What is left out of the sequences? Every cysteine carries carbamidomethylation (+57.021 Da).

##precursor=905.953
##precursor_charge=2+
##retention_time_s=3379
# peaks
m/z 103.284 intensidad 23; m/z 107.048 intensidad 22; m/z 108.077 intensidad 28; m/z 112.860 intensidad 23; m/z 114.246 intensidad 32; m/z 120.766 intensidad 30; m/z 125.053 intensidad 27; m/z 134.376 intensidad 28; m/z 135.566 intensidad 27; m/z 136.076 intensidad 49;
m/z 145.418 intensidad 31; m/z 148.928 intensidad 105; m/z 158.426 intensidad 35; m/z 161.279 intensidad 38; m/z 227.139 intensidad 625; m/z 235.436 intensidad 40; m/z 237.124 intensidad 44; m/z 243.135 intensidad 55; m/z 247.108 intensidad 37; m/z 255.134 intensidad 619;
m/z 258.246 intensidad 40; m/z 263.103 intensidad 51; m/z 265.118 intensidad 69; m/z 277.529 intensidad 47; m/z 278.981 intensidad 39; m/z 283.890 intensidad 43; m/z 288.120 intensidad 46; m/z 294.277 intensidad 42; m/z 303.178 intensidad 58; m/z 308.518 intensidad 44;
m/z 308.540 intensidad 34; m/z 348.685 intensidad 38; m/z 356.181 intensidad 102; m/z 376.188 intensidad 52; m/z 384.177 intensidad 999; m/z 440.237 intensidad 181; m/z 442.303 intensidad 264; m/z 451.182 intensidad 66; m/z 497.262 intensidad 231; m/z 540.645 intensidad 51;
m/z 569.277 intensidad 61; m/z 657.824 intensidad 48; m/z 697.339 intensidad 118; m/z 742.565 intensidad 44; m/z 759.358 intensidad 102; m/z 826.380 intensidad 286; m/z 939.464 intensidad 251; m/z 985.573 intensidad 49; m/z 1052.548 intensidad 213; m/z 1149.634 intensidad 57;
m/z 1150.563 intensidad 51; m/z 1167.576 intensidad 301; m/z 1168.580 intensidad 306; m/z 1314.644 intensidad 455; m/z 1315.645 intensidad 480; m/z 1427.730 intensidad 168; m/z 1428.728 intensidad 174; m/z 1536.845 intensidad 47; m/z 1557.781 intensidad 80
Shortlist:
1. (+26)-DLEIFDLIEQEHQR, probability 0.80
2. something else, probability 0.20
Explained peaks:
m/z 227.139: a2
m/z 237.124: b2-H2O
m/z 243.135: int(LE)
m/z 255.134: b2
m/z 263.103: int(FD)
m/z 303.178: y2
m/z 356.181: a3
m/z 376.188: int(IFD)
m/z 384.177: b3
m/z 440.237: y3
m/z 497.262: b4
m/z 569.277: y4
m/z 657.824: y10++
m/z 697.339: y5
m/z 759.358: b6
m/z 826.380: y6
m/z 939.464: y7
m/z 1052.548: y8
m/z 1167.576: y9
m/z 1168.580: y9 isotope
m/z 1314.644: y10
m/z 1315.645: y10 isotope
m/z 1427.730: y11
m/z 1428.728: y11 isotope

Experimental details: The origin of the sample is Prevotella intermedia ATCC 25611 = DSM 20706. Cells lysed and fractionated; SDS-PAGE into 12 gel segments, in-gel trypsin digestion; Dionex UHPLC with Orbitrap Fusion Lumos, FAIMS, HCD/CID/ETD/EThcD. Recorded for this sample: strain: ATCC 25611. Protease for the digest: trypsin. Spectra from Orbitrap Fusion Lumos.